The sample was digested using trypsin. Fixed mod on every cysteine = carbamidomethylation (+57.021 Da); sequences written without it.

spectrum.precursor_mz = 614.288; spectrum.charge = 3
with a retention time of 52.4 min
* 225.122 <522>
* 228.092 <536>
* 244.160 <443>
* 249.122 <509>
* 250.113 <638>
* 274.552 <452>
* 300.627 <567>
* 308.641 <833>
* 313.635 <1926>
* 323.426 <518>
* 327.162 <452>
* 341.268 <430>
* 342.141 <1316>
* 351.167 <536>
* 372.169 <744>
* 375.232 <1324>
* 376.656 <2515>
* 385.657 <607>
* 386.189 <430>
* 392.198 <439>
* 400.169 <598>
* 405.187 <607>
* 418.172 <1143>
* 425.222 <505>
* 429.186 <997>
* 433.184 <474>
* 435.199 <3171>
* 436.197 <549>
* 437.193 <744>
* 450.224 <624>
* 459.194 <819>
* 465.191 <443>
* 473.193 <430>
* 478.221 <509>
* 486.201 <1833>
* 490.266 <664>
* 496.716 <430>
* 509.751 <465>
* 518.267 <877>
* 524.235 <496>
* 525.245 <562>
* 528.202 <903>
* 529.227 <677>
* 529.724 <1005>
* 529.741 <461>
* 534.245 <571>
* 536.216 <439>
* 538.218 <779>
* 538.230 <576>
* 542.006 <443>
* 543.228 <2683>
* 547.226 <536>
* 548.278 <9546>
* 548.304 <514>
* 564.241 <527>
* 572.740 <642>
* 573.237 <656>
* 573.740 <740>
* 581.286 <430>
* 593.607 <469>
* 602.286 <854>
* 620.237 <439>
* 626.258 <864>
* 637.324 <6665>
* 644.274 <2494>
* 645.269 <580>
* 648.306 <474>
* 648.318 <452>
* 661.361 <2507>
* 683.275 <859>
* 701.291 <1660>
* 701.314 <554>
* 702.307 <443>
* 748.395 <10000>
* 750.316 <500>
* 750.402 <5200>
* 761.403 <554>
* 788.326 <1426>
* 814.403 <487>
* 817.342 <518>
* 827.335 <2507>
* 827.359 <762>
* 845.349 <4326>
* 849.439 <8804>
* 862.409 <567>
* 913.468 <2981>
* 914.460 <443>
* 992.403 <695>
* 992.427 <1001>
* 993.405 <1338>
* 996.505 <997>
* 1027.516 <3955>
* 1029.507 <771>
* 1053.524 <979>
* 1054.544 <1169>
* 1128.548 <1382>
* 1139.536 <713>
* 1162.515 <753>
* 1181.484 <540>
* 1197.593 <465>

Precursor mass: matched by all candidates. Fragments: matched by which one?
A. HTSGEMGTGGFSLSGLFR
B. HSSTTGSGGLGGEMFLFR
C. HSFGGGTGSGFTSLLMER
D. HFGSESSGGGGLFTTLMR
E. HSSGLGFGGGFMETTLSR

Answer: C
Looking at matched b and y ions, we get 0 for A, 1 for B, 19 for C, 2 for D and 1 for E.

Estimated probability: 99%
Assignments:
int. FT 249.122
b7-H2O++ 313.635
b8-H2O++ 342.141
b3+ 372.169
b9-H2O++ 385.657
y3-NH3+ 418.172
y7++ 425.222
b4+ 429.186
y3+ 435.199
b5+ 486.201
b11++ 496.716
y9-H2O++ 518.267
b12-H2O++ 538.230
b6+ 543.228
b12++ 547.226
y4+ 548.278
b7-H2O+ 626.258
b7+ 644.274
y5+ 661.361
b8-H2O+ 683.275
b8+ 701.291
y6+ 748.395
b9+ 788.326
b10-H2O+ 827.335
b10+ 845.349
y7+ 849.439
b11+ 992.427
y8+ 996.505
y9+ 1053.524
y11+ 1197.593